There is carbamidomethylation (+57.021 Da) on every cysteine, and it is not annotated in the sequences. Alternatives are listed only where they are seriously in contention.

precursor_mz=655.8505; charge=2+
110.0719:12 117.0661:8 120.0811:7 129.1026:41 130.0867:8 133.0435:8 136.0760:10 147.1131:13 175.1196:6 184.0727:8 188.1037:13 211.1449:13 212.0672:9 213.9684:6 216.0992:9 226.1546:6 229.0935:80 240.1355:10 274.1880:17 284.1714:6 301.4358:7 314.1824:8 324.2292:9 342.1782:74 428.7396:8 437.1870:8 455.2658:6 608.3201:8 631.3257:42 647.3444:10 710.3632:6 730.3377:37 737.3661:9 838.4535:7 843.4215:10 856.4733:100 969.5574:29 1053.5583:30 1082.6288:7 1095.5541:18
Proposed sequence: KEPLLPEDDVR
Match confidence: very high
Elemental formula: C57H95N15O20 | Monoisotopic mass: 1309.6878 Da | Precursor mass error: -1.0 ppm | Intensity explained: 17% | Bond coverage: 5 of 10 | Protein: Cadherin-1 (cdh1, Q90Z37)
Identified fragments: y(6)+ (730.3377), y(9)+ (1053.5583), y(2)+ (274.1880), y(7)+ (843.4215), b(2)-H2O+ (240.1355), parent-NH3++ (647.3444), y(1)+ (175.1196)

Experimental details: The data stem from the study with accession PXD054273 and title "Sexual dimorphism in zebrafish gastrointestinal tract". Organism: Danio rerio. The peptides result from digestion with trypsin. Instrument: Q Exactive HF, HCD.